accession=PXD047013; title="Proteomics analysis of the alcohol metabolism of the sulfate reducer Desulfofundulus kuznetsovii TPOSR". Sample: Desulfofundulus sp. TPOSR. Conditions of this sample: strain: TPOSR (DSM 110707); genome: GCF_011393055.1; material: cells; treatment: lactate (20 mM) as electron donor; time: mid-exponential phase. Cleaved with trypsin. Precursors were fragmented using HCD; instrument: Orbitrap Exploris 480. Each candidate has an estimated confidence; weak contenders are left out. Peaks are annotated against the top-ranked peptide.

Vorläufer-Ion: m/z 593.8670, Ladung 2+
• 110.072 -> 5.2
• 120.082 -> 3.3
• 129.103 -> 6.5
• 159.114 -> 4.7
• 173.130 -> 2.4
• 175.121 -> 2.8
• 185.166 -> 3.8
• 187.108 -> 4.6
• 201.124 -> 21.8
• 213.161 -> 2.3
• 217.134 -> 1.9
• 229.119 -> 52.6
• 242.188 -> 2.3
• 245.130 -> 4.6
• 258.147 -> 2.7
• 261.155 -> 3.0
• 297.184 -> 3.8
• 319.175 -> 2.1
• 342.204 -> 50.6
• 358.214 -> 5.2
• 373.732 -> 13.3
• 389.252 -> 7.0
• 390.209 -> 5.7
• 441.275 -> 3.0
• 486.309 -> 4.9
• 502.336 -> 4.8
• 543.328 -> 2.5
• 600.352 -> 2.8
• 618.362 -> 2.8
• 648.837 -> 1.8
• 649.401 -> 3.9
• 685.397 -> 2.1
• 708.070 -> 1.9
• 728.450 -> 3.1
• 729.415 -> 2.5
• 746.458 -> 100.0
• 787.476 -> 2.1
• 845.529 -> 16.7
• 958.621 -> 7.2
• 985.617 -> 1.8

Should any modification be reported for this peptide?
No, nothing to report.

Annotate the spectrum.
{"y3 +GGK": 261.16, "y4 +K": 389.25, "y5 +L": 502.34, "y6 +F": 649.40, "y7 +P": 746.46, "y7++": 373.73, "y8 +V": 845.53, "y9 +L": 958.62, "b2 +DL": 229.12, "b3 +L": 342.20, "b4 +V": 441.28, "b6 +PF": 685.40, "y1-H2O": 129.10, "y2-NH3": 187.11, "a2": 201.12, "int(LV-CO)": 185.17, "int(LV)": 213.16, "int(PF-CO)": 217.13, "int(LK)": 242.19, "int(PF)": 245.13, "int(PFL)": 358.21, "int(PFLK)": 486.31, "int(PFLKG)": 543.33, "int(PFLKGG)": 600.35, "Imm-F": 120.08}

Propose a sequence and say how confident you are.
DLLVPFLKGGK - 0.99